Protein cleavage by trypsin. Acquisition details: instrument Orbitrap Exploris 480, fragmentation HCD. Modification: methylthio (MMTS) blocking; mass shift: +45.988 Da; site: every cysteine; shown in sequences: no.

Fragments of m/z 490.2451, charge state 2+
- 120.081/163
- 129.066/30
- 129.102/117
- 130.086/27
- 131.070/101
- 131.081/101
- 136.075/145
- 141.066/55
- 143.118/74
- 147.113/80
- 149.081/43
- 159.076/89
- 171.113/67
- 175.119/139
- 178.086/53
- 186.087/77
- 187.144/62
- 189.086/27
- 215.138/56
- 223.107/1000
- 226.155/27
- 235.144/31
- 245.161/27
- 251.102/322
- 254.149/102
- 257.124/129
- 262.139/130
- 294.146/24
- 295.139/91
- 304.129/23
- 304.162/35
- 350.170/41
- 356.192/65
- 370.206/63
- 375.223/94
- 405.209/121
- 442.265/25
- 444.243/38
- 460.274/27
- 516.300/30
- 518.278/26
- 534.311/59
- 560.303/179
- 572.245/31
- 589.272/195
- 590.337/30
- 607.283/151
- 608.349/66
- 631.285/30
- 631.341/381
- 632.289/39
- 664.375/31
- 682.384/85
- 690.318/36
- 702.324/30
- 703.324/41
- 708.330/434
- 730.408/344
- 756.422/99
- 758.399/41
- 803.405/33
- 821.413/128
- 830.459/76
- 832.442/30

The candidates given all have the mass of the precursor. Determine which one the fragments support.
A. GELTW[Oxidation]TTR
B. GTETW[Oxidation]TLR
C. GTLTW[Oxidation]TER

Answer: C, GTLTW[Oxidation]TER.

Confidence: 90%
Peaks accounted for: a2 (131.081), b2-H2O (141.066), b2 (159.076), y1 (175.119), b3-H2O (254.149), y4-H2O^2+ (295.139), y2 (304.162), y3 (405.209), y4-H2O (589.272), y4 (607.283), y5-H2O (690.318), y5 (708.330), y6-H2O (803.405), y6 (821.413)